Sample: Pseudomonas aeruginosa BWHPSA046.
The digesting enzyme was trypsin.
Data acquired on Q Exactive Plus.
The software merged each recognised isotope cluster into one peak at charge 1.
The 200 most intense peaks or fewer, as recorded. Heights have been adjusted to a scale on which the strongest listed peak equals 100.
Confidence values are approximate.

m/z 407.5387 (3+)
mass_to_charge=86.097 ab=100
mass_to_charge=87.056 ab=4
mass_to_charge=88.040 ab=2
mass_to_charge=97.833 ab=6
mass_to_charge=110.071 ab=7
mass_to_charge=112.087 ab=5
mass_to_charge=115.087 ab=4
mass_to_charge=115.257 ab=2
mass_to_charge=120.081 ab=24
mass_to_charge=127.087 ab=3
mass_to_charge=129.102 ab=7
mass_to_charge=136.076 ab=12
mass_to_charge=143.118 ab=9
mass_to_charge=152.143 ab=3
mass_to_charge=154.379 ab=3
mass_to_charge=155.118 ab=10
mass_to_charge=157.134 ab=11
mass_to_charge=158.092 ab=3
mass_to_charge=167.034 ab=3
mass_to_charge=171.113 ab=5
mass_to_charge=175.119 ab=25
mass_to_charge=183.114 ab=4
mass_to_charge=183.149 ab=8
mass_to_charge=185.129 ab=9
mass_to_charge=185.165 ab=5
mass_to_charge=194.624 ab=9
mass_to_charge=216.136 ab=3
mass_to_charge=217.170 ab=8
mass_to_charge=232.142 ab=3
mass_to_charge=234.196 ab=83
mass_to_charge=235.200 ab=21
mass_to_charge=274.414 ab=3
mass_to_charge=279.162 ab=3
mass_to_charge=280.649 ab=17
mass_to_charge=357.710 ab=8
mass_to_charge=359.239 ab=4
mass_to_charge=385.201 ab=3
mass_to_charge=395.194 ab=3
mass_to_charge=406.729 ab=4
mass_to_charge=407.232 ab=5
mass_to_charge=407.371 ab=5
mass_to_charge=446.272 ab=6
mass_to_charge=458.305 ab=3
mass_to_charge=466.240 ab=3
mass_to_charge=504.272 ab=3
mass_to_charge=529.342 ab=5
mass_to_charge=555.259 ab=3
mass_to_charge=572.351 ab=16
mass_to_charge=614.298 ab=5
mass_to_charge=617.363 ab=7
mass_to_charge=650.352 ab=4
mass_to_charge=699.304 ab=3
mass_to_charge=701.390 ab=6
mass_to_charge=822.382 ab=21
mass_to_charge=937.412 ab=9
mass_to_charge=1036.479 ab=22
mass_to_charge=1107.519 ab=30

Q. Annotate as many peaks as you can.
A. 86.097 is imm(L/I), 88.040 is imm(D), 112.087 is imm(R-17), 120.081 is imm(F), 143.118 is int AV-28, 157.134 is a2, 158.092 is y1-17, 171.113 is int AV, 175.119 is y1, 185.129 is b2, 194.624 is y3^2, 280.649 is y5^2, 822.382 is y7, 937.412 is y8, 1036.479 is y9, 1107.519 is y10

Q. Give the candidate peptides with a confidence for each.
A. {"IAVDFDGDGRR": "high"}

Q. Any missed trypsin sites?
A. 1, namely after R10.

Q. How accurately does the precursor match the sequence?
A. The deviation from the calculated m/z of 407.5388 is -0.2 ppm.

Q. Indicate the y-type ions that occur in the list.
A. y1, y3, y5, y7, y8, y9 and y10.

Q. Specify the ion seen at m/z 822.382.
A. The ion at m/z 822.382 is y7, corresponding to the last 7 residues (FDGDGRR), charge 1+.